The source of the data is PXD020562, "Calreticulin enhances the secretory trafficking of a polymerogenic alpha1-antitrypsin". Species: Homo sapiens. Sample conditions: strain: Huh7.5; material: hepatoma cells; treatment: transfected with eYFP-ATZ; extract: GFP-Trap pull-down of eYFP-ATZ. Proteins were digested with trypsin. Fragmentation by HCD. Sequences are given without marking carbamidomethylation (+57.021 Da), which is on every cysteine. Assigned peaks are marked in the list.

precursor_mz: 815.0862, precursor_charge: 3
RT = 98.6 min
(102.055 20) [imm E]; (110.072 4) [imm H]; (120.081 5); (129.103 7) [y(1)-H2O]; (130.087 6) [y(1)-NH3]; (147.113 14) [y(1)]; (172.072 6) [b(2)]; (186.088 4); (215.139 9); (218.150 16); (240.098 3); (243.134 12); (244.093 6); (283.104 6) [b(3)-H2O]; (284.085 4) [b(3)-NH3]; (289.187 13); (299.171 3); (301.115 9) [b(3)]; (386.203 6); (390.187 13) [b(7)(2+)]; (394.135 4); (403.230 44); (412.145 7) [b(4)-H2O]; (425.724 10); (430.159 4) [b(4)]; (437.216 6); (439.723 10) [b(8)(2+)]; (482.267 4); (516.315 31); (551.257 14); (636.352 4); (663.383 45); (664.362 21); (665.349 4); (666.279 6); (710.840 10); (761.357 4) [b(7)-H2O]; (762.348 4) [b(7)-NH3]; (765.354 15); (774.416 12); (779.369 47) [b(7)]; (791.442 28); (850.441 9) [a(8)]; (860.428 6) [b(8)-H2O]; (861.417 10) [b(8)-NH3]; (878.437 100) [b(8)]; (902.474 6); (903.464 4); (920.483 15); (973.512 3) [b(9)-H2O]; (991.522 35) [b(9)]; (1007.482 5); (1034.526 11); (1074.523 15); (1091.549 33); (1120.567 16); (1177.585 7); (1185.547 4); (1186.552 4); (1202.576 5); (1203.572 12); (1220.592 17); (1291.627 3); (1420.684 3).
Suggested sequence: NGEEIHVVLDTPPDPALDEVRK, probability 90%
Monoisotopic mass: 2442.2391 Da; Error: -0.9 ppm; Matched intensity: 40%; Bond coverage: 7 of 21; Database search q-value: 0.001; Protein's organism: Homo sapiens; Neutral mass: 2442.237 Da